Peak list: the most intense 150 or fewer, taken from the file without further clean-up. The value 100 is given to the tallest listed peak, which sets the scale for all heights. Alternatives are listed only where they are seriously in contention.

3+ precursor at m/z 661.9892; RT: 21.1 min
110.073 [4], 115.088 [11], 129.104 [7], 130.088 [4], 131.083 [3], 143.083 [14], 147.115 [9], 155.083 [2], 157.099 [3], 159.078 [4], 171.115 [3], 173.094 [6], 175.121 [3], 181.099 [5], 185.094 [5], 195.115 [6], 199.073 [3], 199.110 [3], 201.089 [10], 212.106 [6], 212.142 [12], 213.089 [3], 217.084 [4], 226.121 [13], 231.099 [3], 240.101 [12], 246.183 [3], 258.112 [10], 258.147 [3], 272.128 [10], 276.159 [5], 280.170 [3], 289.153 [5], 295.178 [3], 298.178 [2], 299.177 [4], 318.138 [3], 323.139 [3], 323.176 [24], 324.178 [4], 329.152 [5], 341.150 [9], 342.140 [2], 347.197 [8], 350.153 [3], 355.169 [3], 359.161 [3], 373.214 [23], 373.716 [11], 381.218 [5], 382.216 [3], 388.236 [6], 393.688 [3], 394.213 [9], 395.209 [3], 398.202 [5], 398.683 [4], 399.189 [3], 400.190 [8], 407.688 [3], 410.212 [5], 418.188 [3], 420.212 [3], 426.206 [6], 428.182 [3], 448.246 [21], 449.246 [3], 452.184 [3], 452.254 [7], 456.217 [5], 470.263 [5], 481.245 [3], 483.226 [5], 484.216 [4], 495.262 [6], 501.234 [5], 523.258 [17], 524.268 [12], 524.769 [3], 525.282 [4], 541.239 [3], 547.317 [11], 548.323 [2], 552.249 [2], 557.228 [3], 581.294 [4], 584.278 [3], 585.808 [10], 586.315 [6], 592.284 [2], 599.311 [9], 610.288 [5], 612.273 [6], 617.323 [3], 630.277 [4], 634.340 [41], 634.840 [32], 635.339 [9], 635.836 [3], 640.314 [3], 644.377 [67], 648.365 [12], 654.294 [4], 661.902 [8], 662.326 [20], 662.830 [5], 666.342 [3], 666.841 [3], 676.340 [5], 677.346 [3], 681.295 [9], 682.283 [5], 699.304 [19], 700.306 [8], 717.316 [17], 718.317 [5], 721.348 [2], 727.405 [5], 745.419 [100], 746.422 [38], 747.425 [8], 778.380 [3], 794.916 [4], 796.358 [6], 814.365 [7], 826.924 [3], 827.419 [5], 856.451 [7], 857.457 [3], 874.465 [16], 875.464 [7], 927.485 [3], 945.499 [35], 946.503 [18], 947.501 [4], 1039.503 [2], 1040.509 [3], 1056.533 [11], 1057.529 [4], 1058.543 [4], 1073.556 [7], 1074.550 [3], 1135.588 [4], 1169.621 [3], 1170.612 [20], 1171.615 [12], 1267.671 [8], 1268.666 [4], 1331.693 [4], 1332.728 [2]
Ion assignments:
147.115: y(1) +K
276.159: y(2) +E
347.197: y(3) +A
448.246: y(4) +T
547.317: y(5) +V
648.365: y(6) +T
745.419: y(7) +P
373.214: y(7)++
874.465: y(8) +E
945.499: y(9) +A
1073.556: y(10) +Q
1170.612: y(11) +P
585.808: y(11)++
1267.671: y(12) +P
634.340: y(12)++
143.083: b(2) +AA
272.128: b(3) +E
400.190: b(4) +Q
501.234: b(5) +T
630.277: b(6) +E
717.316: b(7) +S
814.365: b(8) +P
129.104: y(1)-H2O
130.088: y(1)-NH3
258.147: y(2)-H2O
727.405: y(7)-H2O
856.451: y(8)-H2O
927.485: y(9)-H2O
1056.533: y(10)-NH3
483.226: b(5)-H2O
484.216: b(5)-NH3
612.273: b(6)-H2O
699.304: b(7)-H2O
796.358: b(8)-H2O
115.088: a(2)
155.083: int(TA-H2O)
157.099: int(SP-CO)
171.115: int(PT-CO)
173.094: int(TA)
181.099: int(PT-H2O)
185.094: int(SP)
195.115: int(PP)
199.073: int(ES-H2O)
199.110: int(PT)
201.089: int(AE)
213.089: int(TE-H2O)
217.084: int(ES)
226.121: int(PQ)
231.099: int(TE)
240.101: int(EQ-H2O)
258.112: int(EQ)
280.170: int(PTV-H2O)
298.178: int(PTV)
323.176: int(PPQ)
329.152: int(AEQ)
341.150: int(EQT-H2O)
359.161: int(EQT)
394.213: int(PPQA)
410.212: int(SPPQ)
426.206: int(PQAE)
470.263: int(PTVTA)
523.258: int(PPQAE)
599.311: int(PTVTAE)
324.178: int(PPQ) 13C
373.716: y(7)++ 13C
449.246: y(4) 13C
548.323: y(5) 13C
586.315: y(11)++ 13C
634.840: y(12)++ 13C
635.339: y(12)++ 13C2
635.836: y(12)++ 13C3
700.306: b(7)-H2O 13C
718.317: b(7) 13C
746.422: y(7) 13C
747.425: y(7) 13C2
857.457: y(8)-H2O 13C
875.464: y(8) 13C
946.503: y(9) 13C
947.501: y(9) 13C2
1057.529: y(10)-NH3 13C
1074.550: y(10) 13C
1171.615: y(11) 13C
1268.666: y(12) 13C
Match: AAEQTESPPQAEPTVTAEK 0.99
Mods: none
Elemental formula: C83H134N22O34
Theoretical neutral mass: 1982.9433 Da
Mass error: +1.3 ppm
Explained intensity: 71%
Bonds covered: 17 of 18
Protein's organism: Drosophila melanogaster

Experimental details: Taxonomy: Drosophila melanogaster. Sample details: strain: Schneider 2 (S2) cells; material: cultured cells; medium: Sf-900II serum-free medium. Proteolytic enzyme: trypsin.